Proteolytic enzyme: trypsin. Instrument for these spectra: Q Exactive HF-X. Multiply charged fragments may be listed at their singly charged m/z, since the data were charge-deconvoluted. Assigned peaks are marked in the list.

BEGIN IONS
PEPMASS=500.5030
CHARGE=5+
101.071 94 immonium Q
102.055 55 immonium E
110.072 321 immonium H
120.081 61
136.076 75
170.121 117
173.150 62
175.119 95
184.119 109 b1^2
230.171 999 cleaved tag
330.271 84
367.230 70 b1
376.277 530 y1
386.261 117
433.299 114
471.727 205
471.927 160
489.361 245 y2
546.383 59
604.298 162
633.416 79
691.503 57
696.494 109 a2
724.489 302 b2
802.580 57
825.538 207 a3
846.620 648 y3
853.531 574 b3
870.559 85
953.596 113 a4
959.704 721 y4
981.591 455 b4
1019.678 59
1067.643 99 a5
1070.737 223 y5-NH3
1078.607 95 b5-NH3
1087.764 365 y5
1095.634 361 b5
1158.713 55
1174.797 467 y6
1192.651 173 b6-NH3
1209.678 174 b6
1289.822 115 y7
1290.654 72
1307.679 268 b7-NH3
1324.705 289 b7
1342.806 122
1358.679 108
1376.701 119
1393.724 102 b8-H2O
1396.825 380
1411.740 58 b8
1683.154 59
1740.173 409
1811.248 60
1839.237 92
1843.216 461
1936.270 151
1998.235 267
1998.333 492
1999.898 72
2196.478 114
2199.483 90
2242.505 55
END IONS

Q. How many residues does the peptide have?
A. It contains 13 residues.

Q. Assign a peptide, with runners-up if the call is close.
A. [TMT6plex]-HK[TMT6plex]EQNNDSQLK[TMT6plex]IK[TMT6plex]
Confidence: very high, 99%
Could also be: none